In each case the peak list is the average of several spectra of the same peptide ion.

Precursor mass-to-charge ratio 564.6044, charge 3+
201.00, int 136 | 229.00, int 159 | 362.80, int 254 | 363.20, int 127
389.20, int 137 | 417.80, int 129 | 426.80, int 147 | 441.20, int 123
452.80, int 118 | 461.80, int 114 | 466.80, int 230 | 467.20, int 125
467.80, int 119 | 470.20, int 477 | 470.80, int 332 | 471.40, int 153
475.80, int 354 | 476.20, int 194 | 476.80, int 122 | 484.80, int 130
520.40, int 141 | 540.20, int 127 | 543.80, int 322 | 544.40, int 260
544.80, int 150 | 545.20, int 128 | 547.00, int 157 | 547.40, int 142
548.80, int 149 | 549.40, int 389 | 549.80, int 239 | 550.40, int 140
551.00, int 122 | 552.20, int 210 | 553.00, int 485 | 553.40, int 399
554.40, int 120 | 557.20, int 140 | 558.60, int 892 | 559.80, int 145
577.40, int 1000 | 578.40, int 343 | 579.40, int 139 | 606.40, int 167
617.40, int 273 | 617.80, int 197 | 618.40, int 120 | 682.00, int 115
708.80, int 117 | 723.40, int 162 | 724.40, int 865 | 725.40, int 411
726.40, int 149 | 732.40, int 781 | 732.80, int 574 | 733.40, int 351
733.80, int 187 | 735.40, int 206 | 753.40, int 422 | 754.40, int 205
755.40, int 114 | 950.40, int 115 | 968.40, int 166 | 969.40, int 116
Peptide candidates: {"DLTEFFSQFGMIEK": "99%"}
PTMs: none
Chemical formula: C78H114N16O24S
Share of listed intensity explained: 48%
Cleavages seen: 11 of 13
Residues whose order the peaks leave open: D1-L2, E13-K14
Assigned peaks: y3 = 389.20; y4 = 520.40; y5 = 577.40; y6 = 724.40; y7²⁺ = 426.80; y8²⁺ = 470.20; y9²⁺ = 543.80; y10²⁺ = 617.40; y11²⁺ = 682.00; y12²⁺ = 732.40; b2 = 229.00; b5 = 606.40; b6 = 753.40; b8 = 968.40; b8²⁺ = 484.80; b12²⁺ = 708.80; b4-H2O = 441.20; b6-H2O = 735.40; b8-H2O²⁺ = 475.80; b9-H2O²⁺ = 549.40; y5 13C = 578.40; y6 13C = 725.40; b6 13C = 754.40; b8 13C = 969.40

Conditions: Sample: Danio rerio. The fragments were produced by CID. The fragment scans are low resolution (about ±0.5 m/z).